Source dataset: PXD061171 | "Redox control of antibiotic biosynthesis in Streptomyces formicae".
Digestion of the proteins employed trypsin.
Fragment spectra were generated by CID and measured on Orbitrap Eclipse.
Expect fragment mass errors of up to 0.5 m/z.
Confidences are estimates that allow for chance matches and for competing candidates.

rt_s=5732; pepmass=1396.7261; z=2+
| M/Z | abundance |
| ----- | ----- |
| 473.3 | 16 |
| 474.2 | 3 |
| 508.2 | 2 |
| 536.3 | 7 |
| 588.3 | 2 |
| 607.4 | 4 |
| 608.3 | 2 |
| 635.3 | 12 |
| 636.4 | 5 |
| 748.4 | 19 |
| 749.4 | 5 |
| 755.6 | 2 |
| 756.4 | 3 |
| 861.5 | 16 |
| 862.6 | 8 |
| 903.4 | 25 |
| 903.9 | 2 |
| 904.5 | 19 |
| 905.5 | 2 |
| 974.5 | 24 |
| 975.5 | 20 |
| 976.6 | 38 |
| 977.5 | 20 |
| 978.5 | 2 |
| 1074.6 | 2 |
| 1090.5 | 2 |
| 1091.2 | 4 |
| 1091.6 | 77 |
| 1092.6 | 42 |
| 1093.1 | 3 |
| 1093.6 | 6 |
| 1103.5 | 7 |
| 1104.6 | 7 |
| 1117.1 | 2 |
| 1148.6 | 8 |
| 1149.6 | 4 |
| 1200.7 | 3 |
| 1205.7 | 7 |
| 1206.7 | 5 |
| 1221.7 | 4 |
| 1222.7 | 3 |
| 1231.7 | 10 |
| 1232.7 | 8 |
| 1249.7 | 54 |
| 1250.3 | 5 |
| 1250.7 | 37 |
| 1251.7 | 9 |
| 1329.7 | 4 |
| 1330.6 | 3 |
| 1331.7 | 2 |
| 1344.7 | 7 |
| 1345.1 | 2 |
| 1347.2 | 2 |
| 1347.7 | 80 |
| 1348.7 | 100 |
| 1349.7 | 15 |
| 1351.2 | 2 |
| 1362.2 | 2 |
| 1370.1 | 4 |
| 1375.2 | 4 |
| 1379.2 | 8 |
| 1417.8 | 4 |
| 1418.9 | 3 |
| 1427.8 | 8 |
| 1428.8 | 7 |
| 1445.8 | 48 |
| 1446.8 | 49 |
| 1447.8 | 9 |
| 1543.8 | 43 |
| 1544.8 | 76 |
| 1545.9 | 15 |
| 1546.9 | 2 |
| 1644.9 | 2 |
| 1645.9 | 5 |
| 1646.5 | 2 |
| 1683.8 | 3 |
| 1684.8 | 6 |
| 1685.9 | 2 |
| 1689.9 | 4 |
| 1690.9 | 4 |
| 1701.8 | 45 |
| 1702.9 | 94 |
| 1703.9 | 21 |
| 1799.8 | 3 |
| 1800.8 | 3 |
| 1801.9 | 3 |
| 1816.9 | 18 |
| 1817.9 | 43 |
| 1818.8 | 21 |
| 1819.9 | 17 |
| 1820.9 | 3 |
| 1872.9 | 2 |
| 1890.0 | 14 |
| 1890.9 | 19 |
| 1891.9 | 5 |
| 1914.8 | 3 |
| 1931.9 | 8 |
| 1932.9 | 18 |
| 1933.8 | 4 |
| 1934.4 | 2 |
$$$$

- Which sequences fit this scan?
  (+304.21)-SGSVLLDDGTPVPFEAPAFDAGGLR
Probability correct: 99%

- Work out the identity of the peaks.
  y5	473.3
y5 13C	474.2
a3	508.2
b3	536.3
y6	588.3
a4	607.4
b4	635.3
b4 13C	636.4
b5	748.4
b5 13C	749.4
b6	861.5
b6 13C	862.6
y9	903.4
y10	974.5
b7	976.6
b7 13C	977.5
b8-NH3	1074.6
b8	1091.6
b8 13C	1092.6
y11	1103.5
b9	1148.6
b9 13C	1149.6
a10	1221.7
b10-H2O	1231.7
b10-H2O 13C	1232.7
b10	1249.7
y13	1347.7
a12	1417.8
b12-H2O	1427.8
b12	1445.8
y14	1446.8
y14 13C	1447.8
y15	1543.8
y16	1644.9
y17-H2O	1683.8
y17-NH3	1684.8
y17-NH3 13C	1685.9
b14	1689.9
b14 13C	1690.9
y17	1701.8
y18-NH3	1799.8
y18	1816.9
b16	1890.0
b16 13C	1890.9
y19-NH3	1914.8
y19	1931.9